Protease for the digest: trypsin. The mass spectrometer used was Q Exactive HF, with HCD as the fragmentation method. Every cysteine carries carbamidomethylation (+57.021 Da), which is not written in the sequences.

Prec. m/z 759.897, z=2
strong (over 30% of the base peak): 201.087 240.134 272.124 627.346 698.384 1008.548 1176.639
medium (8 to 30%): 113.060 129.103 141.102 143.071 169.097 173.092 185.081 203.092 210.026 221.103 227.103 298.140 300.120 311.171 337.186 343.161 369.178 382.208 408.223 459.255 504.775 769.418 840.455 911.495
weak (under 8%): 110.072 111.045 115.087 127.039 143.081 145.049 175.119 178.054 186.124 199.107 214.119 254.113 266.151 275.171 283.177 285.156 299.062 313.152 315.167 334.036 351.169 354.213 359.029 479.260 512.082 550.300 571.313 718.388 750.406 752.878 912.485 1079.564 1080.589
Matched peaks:
  272.124 b3
  627.346 y7
  201.087 b2
  240.134 internal AAP
  1176.639 y14
  698.384 y8
  1008.548 y12
  311.171 internal AAPA
  840.455 y10
  382.208 internal PAAAA
  769.418 y9
  169.097 internal AP
  343.161 b4
  459.255 y5
  337.186 internal APAP
  504.775 y12++
  911.495 y11
  369.178 internal EAAP
  141.102 internal AP-CO
  129.103 y1-H2O
  408.223 internal PAPAA
  173.092 a2
  315.167 a4
  115.087 internal AA-CO
  285.156 internal AAAA
  266.151 internal PAP
  254.113 b3-H2O
  313.152 internal APSG
  275.171 y3
  479.260 internal PAPAAA
  143.081 internal AA
  214.119 internal AAA
Best candidate: AEAAPAPAAAAPAPSGAK
Confidence: 99%
Other possibilities: none
PTMs: none
Formula: C66H107N19O22
Theoretical neutral mass: 1517.7838 Da
Explained intensity: 78%
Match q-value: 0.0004
Measured neutral mass: 1517.779 Da